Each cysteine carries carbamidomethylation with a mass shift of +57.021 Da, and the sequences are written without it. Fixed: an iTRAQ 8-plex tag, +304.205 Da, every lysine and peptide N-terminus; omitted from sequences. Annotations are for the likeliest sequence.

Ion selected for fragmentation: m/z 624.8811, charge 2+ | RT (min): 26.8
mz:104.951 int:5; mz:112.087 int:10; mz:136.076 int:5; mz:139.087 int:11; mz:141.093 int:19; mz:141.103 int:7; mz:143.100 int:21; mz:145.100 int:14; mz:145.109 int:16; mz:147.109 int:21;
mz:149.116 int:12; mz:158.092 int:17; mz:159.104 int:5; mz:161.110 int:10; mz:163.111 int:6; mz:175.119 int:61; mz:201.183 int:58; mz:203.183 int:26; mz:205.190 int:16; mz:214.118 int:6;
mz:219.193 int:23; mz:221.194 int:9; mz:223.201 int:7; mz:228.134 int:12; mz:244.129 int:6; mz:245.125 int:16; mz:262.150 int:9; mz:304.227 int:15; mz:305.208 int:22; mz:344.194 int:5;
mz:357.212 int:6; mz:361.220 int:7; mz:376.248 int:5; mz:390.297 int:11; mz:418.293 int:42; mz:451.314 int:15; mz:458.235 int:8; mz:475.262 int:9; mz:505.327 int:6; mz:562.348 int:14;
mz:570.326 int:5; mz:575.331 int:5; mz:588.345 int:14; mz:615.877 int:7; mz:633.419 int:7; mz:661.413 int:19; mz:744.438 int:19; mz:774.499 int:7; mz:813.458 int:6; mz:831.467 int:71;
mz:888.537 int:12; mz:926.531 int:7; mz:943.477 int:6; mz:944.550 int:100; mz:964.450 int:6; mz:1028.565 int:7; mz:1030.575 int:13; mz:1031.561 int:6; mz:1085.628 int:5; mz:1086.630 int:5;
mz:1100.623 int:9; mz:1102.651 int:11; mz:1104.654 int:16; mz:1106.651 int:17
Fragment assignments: y1+ at 175.119, y2+ at 262.150, y3+ at 361.220, y4+ at 475.262, y5+ at 588.345, y7+ at 744.438, y8+ at 831.467, b1+ at 418.293, b2+ at 505.327, b3+ at 562.348, b4+ at 661.413, b5+ at 774.499, b6+ at 888.537, y1-NH3+ at 158.092, y2-NH3+ at 245.125, y3-NH3+ at 344.194, y4-NH3+ at 458.235, y5-H2O+ at 570.326, y8-H2O+ at 813.458, a1+ at 390.297, a4+ at 633.419, precursor-H2O++ at 615.877, SGV internal at 244.129, SGVI internal at 357.212, imm R-NH3 at 112.087
Top candidate: LSGVINVSR 99%
PTMs: only the fixed ones
Monoisotopic mass: 1247.7504 Da
Mass error: -2.2 ppm
Protein: Asparaginase (MAE_16860, B0JVH4)
Species: Microcystis aeruginosa
Order not shown by the fragments: none

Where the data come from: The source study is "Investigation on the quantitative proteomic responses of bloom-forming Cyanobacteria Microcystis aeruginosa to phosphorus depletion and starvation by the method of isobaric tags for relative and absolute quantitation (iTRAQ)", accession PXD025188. Taxon: Microcystis aeruginosa. The sample: strain: FACHB-905; material: cells; medium: BG-11 with varied phosphorus; time: 7 days; mixed conditions: phosphorus 5.4 mg/L (2 replicates), 0.054 mg/L (3 replicates), 0 mg/L (3 replicates); fraction: SCX fraction 5. The digest was prepared with trypsin. Fragmentation: HCD; instrument: Q Exactive HF.